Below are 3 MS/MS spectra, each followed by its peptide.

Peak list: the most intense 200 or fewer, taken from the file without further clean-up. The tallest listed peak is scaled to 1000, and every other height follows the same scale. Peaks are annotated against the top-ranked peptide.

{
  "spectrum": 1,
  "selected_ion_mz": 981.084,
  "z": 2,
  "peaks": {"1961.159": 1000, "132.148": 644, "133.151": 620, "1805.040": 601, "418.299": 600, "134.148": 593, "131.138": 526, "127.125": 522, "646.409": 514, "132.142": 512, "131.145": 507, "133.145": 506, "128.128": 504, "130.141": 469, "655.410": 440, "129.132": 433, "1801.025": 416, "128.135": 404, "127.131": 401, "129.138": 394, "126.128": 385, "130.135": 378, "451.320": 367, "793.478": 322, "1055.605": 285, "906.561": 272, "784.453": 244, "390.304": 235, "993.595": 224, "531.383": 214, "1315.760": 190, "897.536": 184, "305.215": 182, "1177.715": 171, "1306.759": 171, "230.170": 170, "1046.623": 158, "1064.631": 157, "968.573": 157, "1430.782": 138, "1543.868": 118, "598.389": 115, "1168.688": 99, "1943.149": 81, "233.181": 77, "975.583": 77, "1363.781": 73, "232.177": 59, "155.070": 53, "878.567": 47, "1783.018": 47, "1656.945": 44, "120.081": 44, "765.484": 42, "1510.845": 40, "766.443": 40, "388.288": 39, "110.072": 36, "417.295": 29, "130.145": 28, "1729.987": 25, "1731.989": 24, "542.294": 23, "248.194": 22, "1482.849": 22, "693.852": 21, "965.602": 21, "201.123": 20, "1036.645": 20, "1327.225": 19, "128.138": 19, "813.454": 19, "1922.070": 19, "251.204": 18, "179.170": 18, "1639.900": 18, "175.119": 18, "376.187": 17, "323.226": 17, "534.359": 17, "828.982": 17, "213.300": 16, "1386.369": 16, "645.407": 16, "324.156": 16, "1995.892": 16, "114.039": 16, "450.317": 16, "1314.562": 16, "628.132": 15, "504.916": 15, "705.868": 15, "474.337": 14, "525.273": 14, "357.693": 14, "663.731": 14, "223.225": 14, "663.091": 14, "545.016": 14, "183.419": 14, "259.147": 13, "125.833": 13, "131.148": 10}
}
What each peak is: 451.320 = y1+ +K(+304.21); 598.389 = y2+ +F; 655.410 = y3+ +G; 784.453 = y4+ +E; 897.536 = y5+ +L; 968.573 = y6+ +A; 1055.605 = y7+ +S; 1168.688 = y8+ +L; 1315.760 = y9+ +F; 1430.782 = y10+ +D; 1543.868 = y11+ +I; 418.299 = b1+ +(+304.21)-I; 531.383 = b2+ +I; 646.409 = b3+ +D; 793.478 = b4+ +F; 906.561 = b5+ +L; 993.595 = b6+ +S; 1064.631 = b7+ +A; 1177.715 = b8+ +L; 1306.759 = b9+ +E; 1363.781 = b10+ +G; 1510.845 = b11+ +F; 766.443 = y4-H2O+; 975.583 = b6-H2O+; 1046.623 = b7-H2O+; 390.304 = a1+; 765.484 = a4+; 878.567 = a5+; 965.602 = a6+; 1482.849 = a11+; 1961.159 = precursor+; 201.123 = int LS; 376.187 = int IDF; 120.081 = immonium F; 305.215 = intact tag; 126.128 = tag reporter; 127.125 = tag reporter; 127.131 = tag reporter; 128.128 = tag reporter; 128.135 = tag reporter; 128.138 = tag reporter; 129.132 = tag reporter; 129.138 = tag reporter; 130.135 = tag reporter; 130.141 = tag reporter; 130.145 = tag reporter; 131.138 = tag reporter; 131.145 = tag reporter; 131.148 = tag reporter; 132.142 = tag reporter; 132.148 = tag reporter; 133.145 = tag reporter; 133.151 = tag reporter; 134.148 = tag reporter
Candidate sequences:
  (+304.21)-IIDFLSALEGFK(+304.21) [high]
Elemental formula: C81[13C]14H151N15[15N]4O24; Backbone bonds with an ion: 11 of 11; Precursor neutral mass: 1960.153 Da

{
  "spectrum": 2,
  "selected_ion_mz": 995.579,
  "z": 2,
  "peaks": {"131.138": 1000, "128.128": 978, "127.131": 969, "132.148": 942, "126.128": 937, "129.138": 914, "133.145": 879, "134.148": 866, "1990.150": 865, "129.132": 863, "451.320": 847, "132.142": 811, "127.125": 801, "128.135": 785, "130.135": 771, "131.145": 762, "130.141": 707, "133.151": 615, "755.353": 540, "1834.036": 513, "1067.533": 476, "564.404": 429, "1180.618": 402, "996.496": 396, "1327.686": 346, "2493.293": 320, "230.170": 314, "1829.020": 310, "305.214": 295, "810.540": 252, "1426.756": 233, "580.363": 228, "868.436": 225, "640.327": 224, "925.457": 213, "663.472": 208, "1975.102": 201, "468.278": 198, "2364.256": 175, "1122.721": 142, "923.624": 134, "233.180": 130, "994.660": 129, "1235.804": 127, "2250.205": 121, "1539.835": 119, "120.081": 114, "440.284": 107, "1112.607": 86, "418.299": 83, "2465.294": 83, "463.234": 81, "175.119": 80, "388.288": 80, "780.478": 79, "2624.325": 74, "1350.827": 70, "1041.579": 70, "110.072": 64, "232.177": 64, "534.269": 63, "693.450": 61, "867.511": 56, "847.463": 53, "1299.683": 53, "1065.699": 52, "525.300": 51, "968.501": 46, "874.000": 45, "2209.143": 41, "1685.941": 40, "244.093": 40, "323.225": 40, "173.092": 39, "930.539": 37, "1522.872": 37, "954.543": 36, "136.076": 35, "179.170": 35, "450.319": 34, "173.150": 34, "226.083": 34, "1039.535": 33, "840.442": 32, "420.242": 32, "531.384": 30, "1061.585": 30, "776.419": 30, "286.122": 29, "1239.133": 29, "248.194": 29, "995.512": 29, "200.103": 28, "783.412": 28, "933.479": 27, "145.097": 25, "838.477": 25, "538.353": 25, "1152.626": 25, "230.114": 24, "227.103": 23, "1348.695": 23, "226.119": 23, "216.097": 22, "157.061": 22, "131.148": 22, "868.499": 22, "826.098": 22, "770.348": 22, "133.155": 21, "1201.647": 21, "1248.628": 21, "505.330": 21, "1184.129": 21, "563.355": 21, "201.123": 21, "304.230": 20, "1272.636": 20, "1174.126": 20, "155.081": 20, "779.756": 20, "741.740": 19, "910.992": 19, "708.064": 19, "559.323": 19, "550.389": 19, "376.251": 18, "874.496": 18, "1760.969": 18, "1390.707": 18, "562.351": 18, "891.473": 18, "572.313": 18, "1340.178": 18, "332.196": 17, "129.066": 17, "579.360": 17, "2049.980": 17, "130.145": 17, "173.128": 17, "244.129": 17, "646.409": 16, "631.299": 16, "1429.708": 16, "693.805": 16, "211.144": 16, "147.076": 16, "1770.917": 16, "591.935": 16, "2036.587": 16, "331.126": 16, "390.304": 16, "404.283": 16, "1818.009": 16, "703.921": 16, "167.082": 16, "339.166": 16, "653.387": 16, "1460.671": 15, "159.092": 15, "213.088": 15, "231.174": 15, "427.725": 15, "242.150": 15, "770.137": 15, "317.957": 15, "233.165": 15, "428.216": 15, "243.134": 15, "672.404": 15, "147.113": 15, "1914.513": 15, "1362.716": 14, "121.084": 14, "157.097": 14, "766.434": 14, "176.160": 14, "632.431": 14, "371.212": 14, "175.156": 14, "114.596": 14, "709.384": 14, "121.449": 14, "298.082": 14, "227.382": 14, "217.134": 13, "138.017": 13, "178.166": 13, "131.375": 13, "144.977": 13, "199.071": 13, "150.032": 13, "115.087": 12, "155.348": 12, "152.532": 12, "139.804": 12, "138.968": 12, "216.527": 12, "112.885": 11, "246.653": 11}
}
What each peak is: 451.320 = y1+ +K(+304.21); 564.404 = y2+ +L; 663.472 = y3+ +V; 810.540 = y4+ +F; 923.624 = y5+ +L; 1065.699 = y7+ +AA; 1122.721 = y8+ +G; 1235.804 = y9+ +I; 1350.827 = y10+ +D; 1522.872 = y12+ +GD; 468.278 = b1+ +(+304.21)-Y; 525.300 = b2+ +G; 640.327 = b3+ +D; 755.353 = b4+ +D; 868.436 = b5+ +I; 925.457 = b6+ +G; 1067.533 = b8+ +AA; 1180.618 = b9+ +L; 1327.686 = b10+ +F; 1426.756 = b11+ +V; 1539.835 = b12+ +L; 440.284 = a1+; 840.442 = a5+; 1039.535 = a8+; 1152.626 = a9+; 1299.683 = a10+; 1990.150 = precursor+; 129.066 = int GA; 200.103 = int GAA; 242.150 = int IGA; 332.196 = int ALF; 120.081 = immonium F; 136.076 = immonium Y; 305.214 = intact tag; 126.128 = tag reporter; 127.125 = tag reporter; 127.131 = tag reporter; 128.128 = tag reporter; 128.135 = tag reporter; 129.132 = tag reporter; 129.138 = tag reporter; 130.135 = tag reporter; 130.141 = tag reporter; 130.145 = tag reporter; 131.138 = tag reporter; 131.145 = tag reporter; 131.148 = tag reporter; 132.142 = tag reporter; 132.148 = tag reporter; 133.145 = tag reporter; 133.151 = tag reporter; 133.155 = tag reporter; 134.148 = tag reporter; 121.084 = immonium F isotope
Candidate sequences:
  (+304.21)-YGDDIGAALFVLK(+304.21) [high]
Elemental formula: C81[13C]14H150N16[15N]4O25; Backbone bonds with an ion: 11 of 12; Precursor neutral mass: 1989.143 Da

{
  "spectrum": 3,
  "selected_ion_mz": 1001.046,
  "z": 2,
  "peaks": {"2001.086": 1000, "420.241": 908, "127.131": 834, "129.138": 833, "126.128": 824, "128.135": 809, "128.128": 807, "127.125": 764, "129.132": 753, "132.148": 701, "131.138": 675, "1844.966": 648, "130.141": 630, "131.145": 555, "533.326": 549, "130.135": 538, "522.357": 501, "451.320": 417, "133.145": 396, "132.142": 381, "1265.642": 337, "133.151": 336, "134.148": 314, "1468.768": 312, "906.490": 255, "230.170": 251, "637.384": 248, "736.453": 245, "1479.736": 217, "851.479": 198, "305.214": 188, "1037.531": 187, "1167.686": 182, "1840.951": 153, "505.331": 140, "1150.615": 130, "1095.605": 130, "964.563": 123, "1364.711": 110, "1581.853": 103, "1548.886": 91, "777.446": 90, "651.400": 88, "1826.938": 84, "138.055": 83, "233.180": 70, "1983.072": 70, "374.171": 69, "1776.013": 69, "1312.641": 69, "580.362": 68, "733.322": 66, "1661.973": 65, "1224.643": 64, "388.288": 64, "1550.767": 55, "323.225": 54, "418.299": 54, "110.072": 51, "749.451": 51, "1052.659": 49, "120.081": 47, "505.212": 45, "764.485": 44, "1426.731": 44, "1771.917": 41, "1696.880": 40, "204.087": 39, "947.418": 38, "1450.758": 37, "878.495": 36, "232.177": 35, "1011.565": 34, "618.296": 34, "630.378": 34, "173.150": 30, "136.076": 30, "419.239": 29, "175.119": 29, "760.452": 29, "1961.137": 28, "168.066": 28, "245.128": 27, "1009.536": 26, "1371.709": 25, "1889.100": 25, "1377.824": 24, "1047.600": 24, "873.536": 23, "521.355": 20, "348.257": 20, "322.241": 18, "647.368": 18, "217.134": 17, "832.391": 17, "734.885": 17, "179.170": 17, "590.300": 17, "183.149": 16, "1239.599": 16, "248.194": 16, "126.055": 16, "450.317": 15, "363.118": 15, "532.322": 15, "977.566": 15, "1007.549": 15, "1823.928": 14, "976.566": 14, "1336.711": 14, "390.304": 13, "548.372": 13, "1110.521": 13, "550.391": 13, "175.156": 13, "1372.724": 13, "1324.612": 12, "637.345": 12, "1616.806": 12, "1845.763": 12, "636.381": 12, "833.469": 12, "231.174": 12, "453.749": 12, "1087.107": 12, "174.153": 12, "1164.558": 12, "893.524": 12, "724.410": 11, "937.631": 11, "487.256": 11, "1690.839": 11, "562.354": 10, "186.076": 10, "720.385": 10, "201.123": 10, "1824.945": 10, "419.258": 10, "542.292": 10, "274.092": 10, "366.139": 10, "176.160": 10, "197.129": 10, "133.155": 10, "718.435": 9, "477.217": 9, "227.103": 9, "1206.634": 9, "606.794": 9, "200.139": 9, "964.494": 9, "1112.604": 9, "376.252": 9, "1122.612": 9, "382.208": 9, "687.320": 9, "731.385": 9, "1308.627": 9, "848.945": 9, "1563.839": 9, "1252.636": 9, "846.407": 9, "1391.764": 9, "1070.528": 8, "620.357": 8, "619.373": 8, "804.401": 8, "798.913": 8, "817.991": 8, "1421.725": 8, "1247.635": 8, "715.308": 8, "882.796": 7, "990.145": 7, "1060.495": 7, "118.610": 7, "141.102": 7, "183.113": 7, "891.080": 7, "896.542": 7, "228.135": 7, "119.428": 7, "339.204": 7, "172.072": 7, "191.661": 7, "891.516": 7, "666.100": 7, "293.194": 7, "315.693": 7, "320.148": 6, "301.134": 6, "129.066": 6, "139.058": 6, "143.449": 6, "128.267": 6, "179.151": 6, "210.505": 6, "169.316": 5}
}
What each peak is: 451.320 = y1+ +K(+304.21); 522.357 = y2+ +A; 637.384 = y3+ +D; 736.453 = y4+ +V; 851.479 = y5+ +D; 964.563 = y6+ +L; 1095.605 = y7+ +M; 1224.643 = y8+ +E; 1371.709 = y9+ +F; 1468.768 = y10+ +P; 734.885 = y10++; 1581.853 = y11+ +L; 420.241 = b1+ +(+304.21)-D; 533.326 = b2+ +L; 630.378 = b3+ +P; 777.446 = b4+ +F; 906.490 = b5+ +E; 1037.531 = b6+ +M; 1150.615 = b7+ +L; 1265.642 = b8+ +D; 1364.711 = b9+ +V; 1479.736 = b10+ +D; 1550.767 = b11+ +A; 619.373 = y3-H2O+; 620.357 = y3-NH3+; 833.469 = y5-H2O+; 1206.634 = y8-H2O+; 1450.758 = y10-H2O+; 1563.839 = y11-H2O+; 1247.635 = b8-H2O+; 505.331 = a2+; 749.451 = a4+; 878.495 = a5+; 1009.536 = a6+; 1122.612 = a7+; 1336.711 = a9+; 2001.086 = precursor+; 217.134 = int PF-CO; 245.128 = int PF; 374.171 = int PFE; 487.256 = int LPFE; 505.212 = int PFEM; 618.296 = int PFEML; 733.322 = int PFEMLD; 120.081 = immonium F; 305.214 = intact tag; 126.128 = tag reporter; 127.125 = tag reporter; 127.131 = tag reporter; 128.128 = tag reporter; 128.135 = tag reporter; 129.132 = tag reporter; 129.138 = tag reporter; 130.135 = tag reporter; 130.141 = tag reporter; 131.138 = tag reporter; 131.145 = tag reporter; 132.142 = tag reporter; 132.148 = tag reporter; 133.145 = tag reporter; 133.151 = tag reporter; 133.155 = tag reporter; 134.148 = tag reporter; 1372.724 = y9+ isotope
Candidate sequences:
  (+304.21)-DLPFEMLDVDAK(+304.21) [high]
Elemental formula: C78[13C]14H147N15[15N]4O27S; Backbone bonds with an ion: 11 of 11; Precursor neutral mass: 2000.077 Da

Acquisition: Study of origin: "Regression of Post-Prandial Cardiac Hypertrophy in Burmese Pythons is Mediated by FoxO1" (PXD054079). This sample is of Python bivittatus origin. Proteolytic enzyme: trypsin. Data acquired on Q Exactive HF-X. Processing: isotope clusters collapsed and converted to charge 1; other peaks left as measured.